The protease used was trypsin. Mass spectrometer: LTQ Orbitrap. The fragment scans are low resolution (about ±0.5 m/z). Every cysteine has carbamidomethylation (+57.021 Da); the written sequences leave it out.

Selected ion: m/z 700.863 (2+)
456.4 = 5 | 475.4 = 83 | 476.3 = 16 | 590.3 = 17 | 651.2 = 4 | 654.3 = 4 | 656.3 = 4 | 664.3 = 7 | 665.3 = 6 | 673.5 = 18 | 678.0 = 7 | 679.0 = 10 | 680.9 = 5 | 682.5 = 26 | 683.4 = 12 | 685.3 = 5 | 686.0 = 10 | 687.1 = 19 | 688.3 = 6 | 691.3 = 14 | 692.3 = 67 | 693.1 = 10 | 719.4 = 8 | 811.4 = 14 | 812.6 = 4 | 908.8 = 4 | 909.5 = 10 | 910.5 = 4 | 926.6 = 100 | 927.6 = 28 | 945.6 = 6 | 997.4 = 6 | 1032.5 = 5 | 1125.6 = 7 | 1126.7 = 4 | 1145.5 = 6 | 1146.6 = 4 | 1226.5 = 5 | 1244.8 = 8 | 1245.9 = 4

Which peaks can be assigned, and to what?
- 475.4: y4
- 590.3: y5 +D
- 719.4: y6 +E
- 945.6: y8 +PE
- 1032.5: y9 +S
- 1145.5: y10 +I
- 1244.8: y11 +V
- 456.4: b4
- 682.5: b6 +PE
- 811.4: b7 +E
- 926.6: b8 +D
- 997.4: b9 +A
- 1125.6: b10 +Q
- 664.3: b6-H2O
- 909.5: b8-NH3
- 692.3: p-H2O(2+)
- 476.3: y4 isotope
- 683.4: b6 isotope
- 812.6: b7 isotope
- 910.5: b8-NH3 isotope
- 927.6: b8 isotope
- 1126.7: b10 isotope
- 1146.6: y10 isotope
- 1245.9: y11 isotope

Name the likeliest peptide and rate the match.
RVISPEEDAQTR (near certain, 99%)

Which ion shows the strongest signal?
Ion: b8. m/z: 926.6. Corresponds to the first 8 residues (RVISPEED), charge 1+.